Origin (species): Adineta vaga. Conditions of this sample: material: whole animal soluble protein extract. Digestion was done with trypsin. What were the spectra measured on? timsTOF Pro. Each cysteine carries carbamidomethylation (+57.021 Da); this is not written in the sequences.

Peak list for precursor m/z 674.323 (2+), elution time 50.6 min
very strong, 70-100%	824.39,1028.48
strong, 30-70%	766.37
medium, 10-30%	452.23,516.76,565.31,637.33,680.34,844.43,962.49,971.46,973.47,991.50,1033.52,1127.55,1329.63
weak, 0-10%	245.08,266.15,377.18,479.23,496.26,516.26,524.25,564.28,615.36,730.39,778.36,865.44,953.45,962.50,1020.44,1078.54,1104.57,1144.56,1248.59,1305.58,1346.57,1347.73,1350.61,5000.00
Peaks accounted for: y4 at 452.23, y5 +I at 565.31, y6 +D at 680.34, y8 +GS at 824.39, y9 +F at 971.46, y10 +G at 1028.48, y11 +V at 1127.55, y11²⁺ at 564.28, b4 at 377.18, b5 +F at 524.25, a5 at 496.26
Proposed sequence: GYVGFGSDIGGYR (very strong)
Modified residues: none
Share of listed intensity explained: 52%
Bond coverage: 7 of 12